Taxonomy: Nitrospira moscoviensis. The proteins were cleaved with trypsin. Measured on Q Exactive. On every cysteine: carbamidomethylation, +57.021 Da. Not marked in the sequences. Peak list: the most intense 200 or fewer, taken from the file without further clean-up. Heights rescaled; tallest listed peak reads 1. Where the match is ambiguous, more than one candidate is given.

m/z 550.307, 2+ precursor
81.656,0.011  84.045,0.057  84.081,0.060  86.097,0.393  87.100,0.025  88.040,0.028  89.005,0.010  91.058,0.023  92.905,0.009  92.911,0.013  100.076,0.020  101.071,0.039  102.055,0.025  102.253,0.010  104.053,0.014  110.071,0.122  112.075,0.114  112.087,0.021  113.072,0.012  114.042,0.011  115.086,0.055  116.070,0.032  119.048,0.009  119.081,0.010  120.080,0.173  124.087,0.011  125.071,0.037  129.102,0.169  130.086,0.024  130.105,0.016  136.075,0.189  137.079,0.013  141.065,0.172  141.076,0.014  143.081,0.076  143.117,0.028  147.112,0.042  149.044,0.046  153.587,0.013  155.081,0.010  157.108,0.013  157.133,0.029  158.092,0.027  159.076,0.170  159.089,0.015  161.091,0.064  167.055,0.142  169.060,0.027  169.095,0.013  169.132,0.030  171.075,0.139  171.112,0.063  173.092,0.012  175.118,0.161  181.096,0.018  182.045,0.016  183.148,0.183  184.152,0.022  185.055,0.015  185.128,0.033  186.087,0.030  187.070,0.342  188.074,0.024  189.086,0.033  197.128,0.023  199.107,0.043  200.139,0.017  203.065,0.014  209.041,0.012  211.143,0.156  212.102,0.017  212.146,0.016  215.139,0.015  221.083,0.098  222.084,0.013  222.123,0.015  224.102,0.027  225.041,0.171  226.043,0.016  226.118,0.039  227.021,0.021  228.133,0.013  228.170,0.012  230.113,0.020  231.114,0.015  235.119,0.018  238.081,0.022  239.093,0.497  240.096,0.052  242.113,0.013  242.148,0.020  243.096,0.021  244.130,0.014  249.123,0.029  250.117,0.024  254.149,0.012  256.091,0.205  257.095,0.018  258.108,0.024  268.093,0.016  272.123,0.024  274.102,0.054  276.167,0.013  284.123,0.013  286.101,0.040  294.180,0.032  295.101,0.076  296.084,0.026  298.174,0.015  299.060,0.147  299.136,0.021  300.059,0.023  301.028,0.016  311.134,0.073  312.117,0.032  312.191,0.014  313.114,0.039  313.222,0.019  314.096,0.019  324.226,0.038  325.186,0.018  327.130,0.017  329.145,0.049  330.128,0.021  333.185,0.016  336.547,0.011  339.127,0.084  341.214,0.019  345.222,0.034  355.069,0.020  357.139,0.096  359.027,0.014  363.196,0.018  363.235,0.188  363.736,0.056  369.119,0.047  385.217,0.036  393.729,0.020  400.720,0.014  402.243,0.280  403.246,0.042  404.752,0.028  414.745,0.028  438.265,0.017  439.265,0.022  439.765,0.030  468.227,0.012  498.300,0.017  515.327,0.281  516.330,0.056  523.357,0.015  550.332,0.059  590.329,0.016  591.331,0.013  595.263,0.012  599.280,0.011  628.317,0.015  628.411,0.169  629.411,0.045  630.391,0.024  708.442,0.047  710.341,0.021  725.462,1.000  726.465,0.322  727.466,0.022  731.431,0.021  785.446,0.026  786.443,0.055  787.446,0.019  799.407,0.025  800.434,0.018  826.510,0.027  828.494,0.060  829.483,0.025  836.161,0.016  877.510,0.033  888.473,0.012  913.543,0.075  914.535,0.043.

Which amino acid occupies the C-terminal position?
Arginine, symbol R.

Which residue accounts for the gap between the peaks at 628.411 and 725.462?
The separation is 97.051, consistent with proline (P) at residue mass 97.053.

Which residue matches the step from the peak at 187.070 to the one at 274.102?
Gap: 87.032 | Match: serine (S) | Residue mass: 87.032

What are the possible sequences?
ADSTPLLGGIR [99%]

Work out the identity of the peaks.
175.118 = y1, 345.222 = y3, 402.243 = y4, 515.327 = y5, 628.411 = y6, 725.462 = y7, 363.235 = y7++, 826.510 = y8, 913.543 = y9, 187.070 = b2, 274.102 = b3, 157.108 = y1-H2O, 158.092 = y1-NH3, 385.217 = y4-NH3, 498.300 = y5-NH3, 708.442 = y7-NH3, 404.752 = y8-H2O++, 169.060 = b2-H2O, 256.091 = b3-H2O, 357.139 = b4-H2O, 159.076 = a2, 143.117 = int LG-CO, 161.091 = int ST-CO, 171.075 = int ST-H2O, 171.112 = int LG, 181.096 = int TP-H2O, 183.148 = int PL-CO, 185.055 = int DS-H2O, 189.086 = int ST, 199.107 = int TP, 203.065 = int DS, 211.143 = int PL, 228.133 = int LGG, 294.180 = int TPL-H2O, 312.191 = int TPL, 324.226 = int PLL, 341.214 = int LLGG, 438.265 = int PLLGG, 86.097 = immonium L/I, 88.040 = immonium D, 112.087 = immonium R-NH3, 87.100 = immonium L/I isotope, 184.152 = int PL-CO isotope, 188.074 = b2 isotope, 212.146 = int PL isotope, 257.095 = b3-H2O isotope, 363.736 = y7++ isotope, 403.246 = y4 isotope, 516.330 = y5 isotope, 629.411 = y6 isotope, 726.465 = y7 isotope, 727.466 = y7 2nd isotope

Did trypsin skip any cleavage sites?
No, none.

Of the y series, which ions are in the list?
y1, y3, y4, y5, y6, y7, y8 and y9.

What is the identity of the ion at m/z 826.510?
The ion at m/z 826.510 is y8, corresponding to the last 8 residues (TPLLGGIR), charge 1+.